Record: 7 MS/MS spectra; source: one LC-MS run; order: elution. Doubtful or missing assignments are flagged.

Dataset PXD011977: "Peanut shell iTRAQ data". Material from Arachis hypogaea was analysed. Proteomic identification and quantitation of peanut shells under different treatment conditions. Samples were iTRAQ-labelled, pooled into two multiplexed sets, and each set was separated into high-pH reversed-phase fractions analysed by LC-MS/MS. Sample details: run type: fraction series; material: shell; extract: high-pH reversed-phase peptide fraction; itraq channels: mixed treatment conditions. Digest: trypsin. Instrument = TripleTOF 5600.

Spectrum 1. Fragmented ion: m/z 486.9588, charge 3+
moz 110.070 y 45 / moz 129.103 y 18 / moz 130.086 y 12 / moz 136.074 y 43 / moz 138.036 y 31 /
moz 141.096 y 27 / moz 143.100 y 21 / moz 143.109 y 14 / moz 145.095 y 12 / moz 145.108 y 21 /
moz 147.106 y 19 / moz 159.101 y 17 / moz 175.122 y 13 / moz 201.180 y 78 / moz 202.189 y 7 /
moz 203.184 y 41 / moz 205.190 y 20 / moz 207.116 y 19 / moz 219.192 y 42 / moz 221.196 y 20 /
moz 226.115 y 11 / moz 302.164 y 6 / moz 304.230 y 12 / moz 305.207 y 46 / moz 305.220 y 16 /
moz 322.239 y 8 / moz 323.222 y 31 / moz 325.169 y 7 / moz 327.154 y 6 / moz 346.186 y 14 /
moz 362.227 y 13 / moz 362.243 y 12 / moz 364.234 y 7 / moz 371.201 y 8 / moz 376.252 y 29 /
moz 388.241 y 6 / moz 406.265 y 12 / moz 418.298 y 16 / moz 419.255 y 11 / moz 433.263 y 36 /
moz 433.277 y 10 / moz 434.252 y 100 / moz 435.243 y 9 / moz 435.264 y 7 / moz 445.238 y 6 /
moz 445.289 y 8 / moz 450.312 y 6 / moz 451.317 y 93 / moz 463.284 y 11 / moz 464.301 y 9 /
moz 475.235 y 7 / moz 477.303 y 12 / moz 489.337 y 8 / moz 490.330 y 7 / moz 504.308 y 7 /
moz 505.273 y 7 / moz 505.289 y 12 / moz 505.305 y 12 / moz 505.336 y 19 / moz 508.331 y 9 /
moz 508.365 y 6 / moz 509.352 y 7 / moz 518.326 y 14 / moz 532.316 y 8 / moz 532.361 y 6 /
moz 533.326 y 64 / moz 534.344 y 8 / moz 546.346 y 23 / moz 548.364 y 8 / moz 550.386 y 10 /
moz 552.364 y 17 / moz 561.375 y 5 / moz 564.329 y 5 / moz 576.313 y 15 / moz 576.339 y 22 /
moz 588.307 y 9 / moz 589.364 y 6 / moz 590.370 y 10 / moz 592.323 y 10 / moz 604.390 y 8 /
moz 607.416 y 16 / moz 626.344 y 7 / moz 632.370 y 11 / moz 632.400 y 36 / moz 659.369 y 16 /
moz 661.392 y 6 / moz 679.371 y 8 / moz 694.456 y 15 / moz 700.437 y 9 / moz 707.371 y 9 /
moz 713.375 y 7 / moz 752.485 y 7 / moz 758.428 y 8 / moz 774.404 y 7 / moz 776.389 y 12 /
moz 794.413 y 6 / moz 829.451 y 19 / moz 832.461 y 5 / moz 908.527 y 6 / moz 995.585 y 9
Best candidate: [iTRAQ8plex]-EAAMSLTK[iTRAQ8plex]
Est. probability: 90%
Theoretical neutral mass: 1457.8373 Da; Cleavages seen: 7 of 7; Order taken from the database: none
Explained peaks: b_1 434.252, y_1 451.317, y_5-H2O²⁺ 433.263, b_3 576.339, y_2 552.364, a_1 406.265, b_5-H2O 776.389, b_2 505.289, a_2 477.303, b_4 707.371, a_4 679.371, y_4 752.485, b_5 794.413

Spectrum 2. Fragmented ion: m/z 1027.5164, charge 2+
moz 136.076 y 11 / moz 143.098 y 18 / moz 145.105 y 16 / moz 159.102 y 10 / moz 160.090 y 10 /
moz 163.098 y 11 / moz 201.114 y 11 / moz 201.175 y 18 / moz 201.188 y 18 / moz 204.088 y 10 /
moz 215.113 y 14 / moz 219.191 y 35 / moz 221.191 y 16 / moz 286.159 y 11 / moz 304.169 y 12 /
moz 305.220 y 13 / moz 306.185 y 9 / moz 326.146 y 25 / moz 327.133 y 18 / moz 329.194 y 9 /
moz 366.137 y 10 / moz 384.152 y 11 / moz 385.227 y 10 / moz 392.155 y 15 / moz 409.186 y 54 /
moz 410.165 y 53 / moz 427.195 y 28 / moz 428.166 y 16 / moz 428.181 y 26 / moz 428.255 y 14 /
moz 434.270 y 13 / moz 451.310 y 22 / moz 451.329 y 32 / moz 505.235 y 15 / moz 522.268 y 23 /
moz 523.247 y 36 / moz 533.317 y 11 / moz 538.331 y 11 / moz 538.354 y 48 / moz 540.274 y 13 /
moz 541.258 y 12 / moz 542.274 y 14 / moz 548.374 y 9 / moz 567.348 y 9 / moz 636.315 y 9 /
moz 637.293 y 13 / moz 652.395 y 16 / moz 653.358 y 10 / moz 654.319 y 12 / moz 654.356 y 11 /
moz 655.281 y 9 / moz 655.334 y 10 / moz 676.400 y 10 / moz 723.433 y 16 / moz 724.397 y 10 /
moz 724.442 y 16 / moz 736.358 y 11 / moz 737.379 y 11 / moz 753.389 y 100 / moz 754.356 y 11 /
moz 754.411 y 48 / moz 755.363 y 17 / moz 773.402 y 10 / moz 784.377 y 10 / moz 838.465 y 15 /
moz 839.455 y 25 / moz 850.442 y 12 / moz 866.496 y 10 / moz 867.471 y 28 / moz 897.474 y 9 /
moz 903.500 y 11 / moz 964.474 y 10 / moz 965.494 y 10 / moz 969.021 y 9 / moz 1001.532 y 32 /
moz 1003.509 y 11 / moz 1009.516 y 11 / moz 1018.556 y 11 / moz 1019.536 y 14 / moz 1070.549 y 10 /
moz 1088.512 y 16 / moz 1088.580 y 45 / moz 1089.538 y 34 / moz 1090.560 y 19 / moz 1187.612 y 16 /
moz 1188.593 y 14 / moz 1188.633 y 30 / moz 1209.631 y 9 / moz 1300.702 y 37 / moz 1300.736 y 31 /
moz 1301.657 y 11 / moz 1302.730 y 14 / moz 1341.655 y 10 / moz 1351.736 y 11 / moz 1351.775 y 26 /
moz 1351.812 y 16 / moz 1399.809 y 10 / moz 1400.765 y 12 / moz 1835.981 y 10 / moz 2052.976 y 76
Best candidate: unidentified

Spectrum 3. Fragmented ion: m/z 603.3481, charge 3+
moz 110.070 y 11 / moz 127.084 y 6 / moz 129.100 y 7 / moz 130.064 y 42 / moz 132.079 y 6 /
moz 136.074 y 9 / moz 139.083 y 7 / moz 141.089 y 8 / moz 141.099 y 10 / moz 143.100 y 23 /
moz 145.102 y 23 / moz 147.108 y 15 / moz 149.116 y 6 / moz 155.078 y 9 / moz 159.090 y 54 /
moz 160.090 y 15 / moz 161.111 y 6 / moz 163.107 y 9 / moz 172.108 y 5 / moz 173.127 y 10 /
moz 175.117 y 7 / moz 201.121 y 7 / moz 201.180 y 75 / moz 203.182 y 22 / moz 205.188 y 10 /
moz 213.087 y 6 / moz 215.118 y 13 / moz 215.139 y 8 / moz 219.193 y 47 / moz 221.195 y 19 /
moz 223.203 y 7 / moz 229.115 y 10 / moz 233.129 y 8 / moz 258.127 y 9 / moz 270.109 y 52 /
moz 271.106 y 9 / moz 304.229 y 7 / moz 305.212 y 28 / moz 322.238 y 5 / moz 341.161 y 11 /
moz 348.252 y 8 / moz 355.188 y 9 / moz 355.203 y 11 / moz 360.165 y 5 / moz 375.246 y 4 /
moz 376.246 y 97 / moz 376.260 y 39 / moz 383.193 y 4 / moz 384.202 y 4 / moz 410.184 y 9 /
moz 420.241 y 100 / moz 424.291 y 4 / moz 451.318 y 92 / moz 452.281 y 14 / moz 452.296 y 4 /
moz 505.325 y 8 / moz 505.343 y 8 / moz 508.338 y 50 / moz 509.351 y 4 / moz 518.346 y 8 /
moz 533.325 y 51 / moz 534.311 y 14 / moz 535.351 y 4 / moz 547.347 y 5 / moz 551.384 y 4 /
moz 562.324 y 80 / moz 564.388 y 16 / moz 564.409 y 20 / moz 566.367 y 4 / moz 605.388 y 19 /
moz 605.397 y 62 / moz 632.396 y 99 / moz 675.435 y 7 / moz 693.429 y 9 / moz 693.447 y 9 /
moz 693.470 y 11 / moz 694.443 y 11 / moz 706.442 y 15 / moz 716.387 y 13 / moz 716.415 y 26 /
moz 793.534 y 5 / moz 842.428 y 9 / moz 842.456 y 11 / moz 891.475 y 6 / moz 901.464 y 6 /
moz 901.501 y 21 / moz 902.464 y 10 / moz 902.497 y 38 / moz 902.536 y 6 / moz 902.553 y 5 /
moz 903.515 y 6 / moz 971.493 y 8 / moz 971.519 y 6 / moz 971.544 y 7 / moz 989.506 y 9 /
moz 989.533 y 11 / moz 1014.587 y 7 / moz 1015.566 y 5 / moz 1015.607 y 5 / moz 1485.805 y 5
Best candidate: [iTRAQ8plex]-AWPGWSLTPGK[iTRAQ8plex]
Est. probability: 95%
Theoretical neutral mass: 1807.0242 Da; Cleavages seen: 9 of 10; Order taken from the database: P3-G4
Explained peaks: b_1 376.246, y_1 451.318, b_2 562.324, Imm-W 159.090, y_2 508.338, b_5 902.497, intact tag 305.212, b_4 716.415, y_3 605.388, y_4 706.442, internal WPG 341.161, b_6 989.506, a_1 348.252, b_6-H2O 971.493

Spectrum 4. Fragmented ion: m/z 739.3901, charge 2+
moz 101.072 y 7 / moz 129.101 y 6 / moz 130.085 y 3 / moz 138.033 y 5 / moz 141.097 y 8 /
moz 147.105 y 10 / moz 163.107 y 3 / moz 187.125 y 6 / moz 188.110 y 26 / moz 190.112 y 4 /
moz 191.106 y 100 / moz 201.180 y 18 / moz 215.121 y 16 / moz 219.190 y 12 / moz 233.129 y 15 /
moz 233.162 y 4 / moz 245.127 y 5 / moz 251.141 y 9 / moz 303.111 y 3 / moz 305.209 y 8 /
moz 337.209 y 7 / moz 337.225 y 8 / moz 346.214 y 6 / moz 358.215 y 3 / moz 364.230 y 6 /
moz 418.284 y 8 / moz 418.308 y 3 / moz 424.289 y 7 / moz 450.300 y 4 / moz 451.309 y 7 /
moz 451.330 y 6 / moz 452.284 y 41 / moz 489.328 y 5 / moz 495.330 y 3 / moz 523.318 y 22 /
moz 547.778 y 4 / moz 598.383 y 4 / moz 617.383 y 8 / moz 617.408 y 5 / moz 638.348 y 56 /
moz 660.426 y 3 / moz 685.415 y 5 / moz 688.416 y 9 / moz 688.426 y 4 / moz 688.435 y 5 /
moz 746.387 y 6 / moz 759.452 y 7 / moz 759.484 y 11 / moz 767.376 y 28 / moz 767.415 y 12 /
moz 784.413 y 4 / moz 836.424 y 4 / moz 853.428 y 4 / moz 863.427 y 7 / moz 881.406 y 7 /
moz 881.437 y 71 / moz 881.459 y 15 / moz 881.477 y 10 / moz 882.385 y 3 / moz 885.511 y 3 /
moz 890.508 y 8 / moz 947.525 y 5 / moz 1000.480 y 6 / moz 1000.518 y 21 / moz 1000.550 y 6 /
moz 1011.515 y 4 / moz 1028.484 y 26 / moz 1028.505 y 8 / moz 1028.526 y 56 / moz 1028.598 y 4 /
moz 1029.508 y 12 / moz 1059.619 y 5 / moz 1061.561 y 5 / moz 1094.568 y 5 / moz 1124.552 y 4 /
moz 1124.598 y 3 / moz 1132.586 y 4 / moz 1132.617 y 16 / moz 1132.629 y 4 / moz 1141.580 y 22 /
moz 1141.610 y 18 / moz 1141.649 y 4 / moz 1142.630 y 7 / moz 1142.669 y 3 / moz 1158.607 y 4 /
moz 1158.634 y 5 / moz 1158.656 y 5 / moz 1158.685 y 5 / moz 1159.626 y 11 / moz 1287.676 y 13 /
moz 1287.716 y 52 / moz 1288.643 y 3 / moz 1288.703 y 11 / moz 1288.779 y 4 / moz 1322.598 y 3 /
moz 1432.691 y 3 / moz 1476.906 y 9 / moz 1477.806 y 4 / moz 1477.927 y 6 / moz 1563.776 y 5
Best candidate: unknown

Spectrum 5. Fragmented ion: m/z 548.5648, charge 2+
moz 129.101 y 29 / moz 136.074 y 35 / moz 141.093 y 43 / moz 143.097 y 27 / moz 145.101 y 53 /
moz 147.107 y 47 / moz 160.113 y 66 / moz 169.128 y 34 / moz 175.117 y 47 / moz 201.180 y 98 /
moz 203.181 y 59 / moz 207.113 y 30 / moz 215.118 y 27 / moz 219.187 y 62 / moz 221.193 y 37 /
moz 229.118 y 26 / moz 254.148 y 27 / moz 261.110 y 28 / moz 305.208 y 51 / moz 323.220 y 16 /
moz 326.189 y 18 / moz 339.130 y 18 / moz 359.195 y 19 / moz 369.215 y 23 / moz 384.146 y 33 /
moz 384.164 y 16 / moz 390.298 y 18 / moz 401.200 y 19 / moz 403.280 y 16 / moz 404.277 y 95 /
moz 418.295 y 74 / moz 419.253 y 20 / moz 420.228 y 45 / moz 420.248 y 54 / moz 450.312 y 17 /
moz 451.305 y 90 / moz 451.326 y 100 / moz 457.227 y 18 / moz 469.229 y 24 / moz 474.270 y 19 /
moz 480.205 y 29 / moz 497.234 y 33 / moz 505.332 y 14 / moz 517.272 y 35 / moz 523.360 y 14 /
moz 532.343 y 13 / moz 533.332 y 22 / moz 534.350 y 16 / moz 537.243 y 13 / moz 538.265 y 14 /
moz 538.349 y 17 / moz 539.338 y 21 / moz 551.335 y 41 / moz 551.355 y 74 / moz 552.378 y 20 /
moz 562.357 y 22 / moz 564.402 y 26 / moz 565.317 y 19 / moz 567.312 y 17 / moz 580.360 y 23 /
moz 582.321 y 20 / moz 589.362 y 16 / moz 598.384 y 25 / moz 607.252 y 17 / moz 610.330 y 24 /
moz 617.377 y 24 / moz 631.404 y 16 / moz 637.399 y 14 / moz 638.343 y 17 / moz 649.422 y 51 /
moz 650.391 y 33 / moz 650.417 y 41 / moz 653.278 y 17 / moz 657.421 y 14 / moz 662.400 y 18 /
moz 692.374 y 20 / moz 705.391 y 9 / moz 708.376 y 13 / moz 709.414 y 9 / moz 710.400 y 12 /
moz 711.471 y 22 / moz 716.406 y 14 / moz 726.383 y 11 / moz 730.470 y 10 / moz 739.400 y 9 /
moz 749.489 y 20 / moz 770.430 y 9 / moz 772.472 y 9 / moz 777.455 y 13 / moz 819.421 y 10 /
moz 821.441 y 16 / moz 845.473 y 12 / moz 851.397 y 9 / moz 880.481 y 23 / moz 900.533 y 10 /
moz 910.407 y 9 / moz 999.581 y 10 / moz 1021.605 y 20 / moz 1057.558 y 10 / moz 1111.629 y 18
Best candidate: not identified

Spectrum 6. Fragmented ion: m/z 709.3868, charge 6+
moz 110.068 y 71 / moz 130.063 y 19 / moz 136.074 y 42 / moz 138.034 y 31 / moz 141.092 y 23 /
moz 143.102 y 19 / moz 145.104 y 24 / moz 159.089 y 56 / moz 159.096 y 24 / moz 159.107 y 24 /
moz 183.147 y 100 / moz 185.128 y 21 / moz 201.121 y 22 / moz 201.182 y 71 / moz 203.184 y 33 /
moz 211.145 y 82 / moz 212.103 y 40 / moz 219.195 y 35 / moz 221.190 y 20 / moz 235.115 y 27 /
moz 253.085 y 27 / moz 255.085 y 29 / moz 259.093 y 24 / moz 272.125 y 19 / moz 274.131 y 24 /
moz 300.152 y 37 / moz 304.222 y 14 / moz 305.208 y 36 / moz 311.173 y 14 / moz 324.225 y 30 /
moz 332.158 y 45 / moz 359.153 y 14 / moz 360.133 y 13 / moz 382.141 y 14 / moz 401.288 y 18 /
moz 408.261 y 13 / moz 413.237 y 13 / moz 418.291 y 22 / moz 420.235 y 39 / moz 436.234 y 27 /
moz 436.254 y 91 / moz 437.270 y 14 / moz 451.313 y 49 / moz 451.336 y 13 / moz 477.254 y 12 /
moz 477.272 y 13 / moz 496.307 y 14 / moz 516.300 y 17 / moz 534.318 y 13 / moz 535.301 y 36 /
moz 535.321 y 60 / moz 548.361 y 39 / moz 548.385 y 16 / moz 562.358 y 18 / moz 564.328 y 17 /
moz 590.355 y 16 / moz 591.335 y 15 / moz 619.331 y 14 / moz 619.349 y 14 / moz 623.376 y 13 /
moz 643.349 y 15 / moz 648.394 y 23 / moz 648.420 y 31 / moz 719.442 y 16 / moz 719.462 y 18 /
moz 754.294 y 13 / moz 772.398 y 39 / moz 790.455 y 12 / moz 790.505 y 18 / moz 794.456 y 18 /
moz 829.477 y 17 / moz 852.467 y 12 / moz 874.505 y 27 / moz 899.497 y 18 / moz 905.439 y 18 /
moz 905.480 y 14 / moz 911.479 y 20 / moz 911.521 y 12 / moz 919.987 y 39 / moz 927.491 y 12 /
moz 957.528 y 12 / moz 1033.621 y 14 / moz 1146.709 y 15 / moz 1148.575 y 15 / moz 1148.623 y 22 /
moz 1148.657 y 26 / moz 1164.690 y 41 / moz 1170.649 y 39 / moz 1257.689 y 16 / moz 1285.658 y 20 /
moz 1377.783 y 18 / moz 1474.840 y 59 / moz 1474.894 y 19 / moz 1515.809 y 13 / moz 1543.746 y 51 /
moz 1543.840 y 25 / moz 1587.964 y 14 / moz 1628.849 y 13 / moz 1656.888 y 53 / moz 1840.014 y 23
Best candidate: not identified

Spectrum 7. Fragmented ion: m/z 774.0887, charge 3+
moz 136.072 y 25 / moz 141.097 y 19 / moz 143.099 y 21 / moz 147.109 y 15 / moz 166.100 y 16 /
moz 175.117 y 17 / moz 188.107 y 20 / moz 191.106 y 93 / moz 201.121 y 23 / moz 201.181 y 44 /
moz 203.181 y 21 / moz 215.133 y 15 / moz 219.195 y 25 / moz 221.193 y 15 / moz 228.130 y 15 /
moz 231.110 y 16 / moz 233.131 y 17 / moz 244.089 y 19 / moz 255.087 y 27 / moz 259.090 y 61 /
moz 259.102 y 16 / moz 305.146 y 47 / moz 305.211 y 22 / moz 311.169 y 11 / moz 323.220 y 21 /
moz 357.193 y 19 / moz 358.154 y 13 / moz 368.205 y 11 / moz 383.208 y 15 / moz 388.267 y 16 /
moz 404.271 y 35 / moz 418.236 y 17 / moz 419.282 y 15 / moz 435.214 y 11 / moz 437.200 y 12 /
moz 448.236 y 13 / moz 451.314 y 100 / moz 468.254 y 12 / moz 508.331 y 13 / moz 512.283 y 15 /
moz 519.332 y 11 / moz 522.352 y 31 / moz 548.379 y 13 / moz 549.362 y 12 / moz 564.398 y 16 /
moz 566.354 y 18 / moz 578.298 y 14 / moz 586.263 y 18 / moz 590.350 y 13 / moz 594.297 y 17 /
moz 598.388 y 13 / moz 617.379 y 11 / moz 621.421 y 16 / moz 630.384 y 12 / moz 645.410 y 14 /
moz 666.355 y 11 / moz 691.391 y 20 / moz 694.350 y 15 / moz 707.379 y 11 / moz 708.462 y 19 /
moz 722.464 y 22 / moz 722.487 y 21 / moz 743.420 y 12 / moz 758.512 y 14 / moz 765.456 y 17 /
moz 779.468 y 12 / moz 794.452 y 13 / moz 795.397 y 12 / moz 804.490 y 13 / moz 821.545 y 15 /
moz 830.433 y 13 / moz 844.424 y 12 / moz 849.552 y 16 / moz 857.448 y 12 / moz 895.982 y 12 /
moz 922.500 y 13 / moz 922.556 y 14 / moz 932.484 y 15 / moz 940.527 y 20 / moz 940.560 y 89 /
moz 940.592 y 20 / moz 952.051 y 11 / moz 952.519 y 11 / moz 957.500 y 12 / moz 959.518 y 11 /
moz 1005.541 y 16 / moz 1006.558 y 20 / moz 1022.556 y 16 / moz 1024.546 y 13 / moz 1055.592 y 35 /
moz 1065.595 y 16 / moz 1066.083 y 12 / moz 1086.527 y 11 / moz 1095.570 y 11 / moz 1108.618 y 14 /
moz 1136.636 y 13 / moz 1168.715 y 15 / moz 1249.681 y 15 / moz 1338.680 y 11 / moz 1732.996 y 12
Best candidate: [iTRAQ8plex]-NAGEFVTLSDFLSLAK[iTRAQ8plex]
Est. probability: 45%
Other contenders: none of these (55%)
Explained peaks: y_1 451.314, y_2 522.352, y_4 722.464, intact tag 305.211, y_10-NH3²⁺ 691.391, b_7-H2O 1005.541, a_8 1108.618, b_8 1136.636, b_6 922.500, b_10 1338.680